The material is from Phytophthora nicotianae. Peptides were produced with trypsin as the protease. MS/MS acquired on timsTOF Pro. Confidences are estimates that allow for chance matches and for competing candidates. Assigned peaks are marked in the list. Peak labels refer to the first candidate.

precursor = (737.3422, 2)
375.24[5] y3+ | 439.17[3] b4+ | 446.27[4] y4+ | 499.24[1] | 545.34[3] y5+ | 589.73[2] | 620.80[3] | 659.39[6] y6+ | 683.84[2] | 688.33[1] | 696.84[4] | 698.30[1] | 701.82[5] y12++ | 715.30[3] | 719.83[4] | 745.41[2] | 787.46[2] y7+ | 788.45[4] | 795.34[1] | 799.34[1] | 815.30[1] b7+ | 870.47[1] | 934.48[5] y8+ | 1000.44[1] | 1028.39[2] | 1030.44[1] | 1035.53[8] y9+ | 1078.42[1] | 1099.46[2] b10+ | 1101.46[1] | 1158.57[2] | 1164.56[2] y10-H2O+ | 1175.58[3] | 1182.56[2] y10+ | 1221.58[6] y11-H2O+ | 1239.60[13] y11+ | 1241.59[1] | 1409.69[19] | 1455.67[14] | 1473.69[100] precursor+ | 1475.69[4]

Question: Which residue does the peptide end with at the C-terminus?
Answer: Arginine, i.e. R.

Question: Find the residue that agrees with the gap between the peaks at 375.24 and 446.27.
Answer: The gap is 71.03, which matches alanine (A), residue mass 71.04.

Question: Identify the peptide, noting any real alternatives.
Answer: AYGM[+15.9949]TM[+15.9949]QNVASIR (almost certain, 99%)

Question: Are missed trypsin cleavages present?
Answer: Zero.

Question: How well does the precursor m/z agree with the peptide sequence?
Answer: Expected m/z 737.3449; deviation -3.6 ppm.

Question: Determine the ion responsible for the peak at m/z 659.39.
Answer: For m/z 659.39, the assignment is y6+: the last 6 residues (NVASIR), charge 1+.

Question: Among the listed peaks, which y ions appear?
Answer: y3, y4, y5, y6, y7, y8, y9, y10, y11 and y12.